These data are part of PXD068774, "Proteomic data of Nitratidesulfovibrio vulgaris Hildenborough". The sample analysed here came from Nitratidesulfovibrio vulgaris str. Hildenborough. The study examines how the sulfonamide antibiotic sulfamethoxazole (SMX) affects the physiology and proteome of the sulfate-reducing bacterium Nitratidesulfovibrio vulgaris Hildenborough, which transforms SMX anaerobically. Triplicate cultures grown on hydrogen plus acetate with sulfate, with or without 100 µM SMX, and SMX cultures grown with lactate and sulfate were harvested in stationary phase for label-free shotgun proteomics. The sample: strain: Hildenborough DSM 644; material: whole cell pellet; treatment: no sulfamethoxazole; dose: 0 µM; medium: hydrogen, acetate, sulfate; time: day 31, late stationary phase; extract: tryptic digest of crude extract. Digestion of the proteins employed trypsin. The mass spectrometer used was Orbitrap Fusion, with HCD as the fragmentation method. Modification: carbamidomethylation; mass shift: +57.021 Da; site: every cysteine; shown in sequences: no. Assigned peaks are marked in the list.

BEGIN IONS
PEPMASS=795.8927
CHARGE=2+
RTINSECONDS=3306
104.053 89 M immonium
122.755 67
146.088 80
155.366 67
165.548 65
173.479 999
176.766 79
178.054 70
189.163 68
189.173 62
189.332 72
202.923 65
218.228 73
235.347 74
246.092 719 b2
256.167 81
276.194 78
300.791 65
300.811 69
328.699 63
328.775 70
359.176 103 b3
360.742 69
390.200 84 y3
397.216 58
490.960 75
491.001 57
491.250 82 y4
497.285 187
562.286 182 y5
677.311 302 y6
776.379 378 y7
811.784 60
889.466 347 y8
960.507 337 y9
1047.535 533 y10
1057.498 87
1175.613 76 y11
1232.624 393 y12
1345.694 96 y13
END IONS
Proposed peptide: MNLGQSAIVDATNEK, probability 99%
PTMs: none; Formula: C65H111N19O25S; Mass error: -0.7 ppm; Bonds covered: 11 of 14; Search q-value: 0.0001; Protein match: Large ribosomal subunit protein bL35 (rpmI, Q728R7); Protein's organism: Nitratidesulfovibrio vulgaris; Precursor neutral mass: 1589.771 Da